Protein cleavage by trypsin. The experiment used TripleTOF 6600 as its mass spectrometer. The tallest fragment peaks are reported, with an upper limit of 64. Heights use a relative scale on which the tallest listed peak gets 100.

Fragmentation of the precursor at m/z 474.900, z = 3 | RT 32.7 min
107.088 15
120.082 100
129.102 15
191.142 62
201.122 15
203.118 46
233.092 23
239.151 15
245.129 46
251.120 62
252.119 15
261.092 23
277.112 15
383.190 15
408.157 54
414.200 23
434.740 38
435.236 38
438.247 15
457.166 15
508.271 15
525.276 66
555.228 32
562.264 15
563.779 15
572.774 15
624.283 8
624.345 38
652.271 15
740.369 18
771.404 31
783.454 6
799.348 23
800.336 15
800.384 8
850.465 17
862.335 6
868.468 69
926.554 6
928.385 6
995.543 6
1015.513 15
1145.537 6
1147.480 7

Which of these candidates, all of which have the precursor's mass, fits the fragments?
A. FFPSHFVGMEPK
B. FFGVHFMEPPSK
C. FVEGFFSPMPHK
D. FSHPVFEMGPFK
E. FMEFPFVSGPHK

The peptide is FMEFPFVSGPHK (E).

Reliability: confident, 99%
Fragment assignments:
m/z 120.082: immonium F
m/z 868.468: y8
m/z 525.276: y5
m/z 251.120: a2
m/z 408.157: b3
m/z 245.129: int. FP
m/z 434.740: y8^2
m/z 624.345: y6
m/z 555.228: b4
m/z 771.404: y7
m/z 799.348: b6
m/z 261.092: int. ME
m/z 850.465: y8-18
m/z 129.102: y1-18
m/z 438.247: y4
m/z 508.271: y9^2
m/z 563.779: y10-18^2
m/z 652.271: b5
m/z 624.283: a5